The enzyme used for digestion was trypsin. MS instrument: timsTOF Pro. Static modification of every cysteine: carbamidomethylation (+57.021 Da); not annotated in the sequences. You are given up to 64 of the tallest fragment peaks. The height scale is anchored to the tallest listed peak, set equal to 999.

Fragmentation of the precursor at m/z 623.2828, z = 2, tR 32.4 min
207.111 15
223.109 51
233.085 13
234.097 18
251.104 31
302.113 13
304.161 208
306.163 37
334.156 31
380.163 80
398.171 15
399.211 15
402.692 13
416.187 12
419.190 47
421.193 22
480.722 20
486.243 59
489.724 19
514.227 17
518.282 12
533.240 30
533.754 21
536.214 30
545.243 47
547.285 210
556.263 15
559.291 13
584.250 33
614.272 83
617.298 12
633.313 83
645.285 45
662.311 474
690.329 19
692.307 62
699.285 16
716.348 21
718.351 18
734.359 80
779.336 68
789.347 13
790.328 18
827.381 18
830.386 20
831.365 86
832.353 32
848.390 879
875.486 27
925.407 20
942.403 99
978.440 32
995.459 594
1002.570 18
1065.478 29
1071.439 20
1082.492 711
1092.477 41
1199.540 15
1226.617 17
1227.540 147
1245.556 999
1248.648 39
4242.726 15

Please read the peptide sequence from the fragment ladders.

Neutral precursor mass: 1244.551 Da, from m/z 623.2828 at charge 2+.

y ions read from the C-terminal end; the starting point is water plus a proton (19.018):
y2 304.161: +285.143 = maybe E + R, or V + W; order not shown
y3 419.190: +115.029 = D
y4 547.285: +128.095 = K
y5 662.311: +115.026 = D
y6 848.390: +186.079 = W
y7 995.459: +147.069 = F
y8 1082.492: +87.033 = S
Gap between the last y ion and the whole peptide (MH+): 163.07 = Y

b fragments, read from the N-terminus, starting with one proton (1.007):
b2 251.104: +250.097 = maybe S + Y; order not shown
b3 398.171: +147.067 = F
b4 584.250: +186.079 = W
b5 699.285: +115.035 = D
b6 827.381: +128.096 = K
b7 942.403: +115.022 = D
b8 1071.439: +129.036 = E
Interval from the last b ion to the full peptide (MH+ less H2O): 156.11 = R

The matching sequence is YSFWDKDER, which has a calculated mass of 1244.546 Da.

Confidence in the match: 0.99
Peaks accounted for:
  1245.56 prec
  848.39 y6
  1082.49 y8
  995.46 y7
  662.31 y5
  547.29 y4
  304.16 y2
  942.40 b7
  831.37 y6-NH3
  614.27 prec-H2O++
  380.16 b3-H2O
  223.11 a2
  419.19 y3
  645.29 y5-NH3
  306.16 internal FW-CO
  584.25 b4
  978.44 y7-NH3
  251.10 b2
  334.16 internal FW
  533.24 y8-NH3++
  536.21 internal SFWD
  1065.48 y8-NH3
  1071.44 b8
  830.39 y6-H2O
  489.72 y7-NH3++
  827.38 b6
  699.29 b5
  398.17 b3
  302.11 internal WD
  416.19 y6-NH3++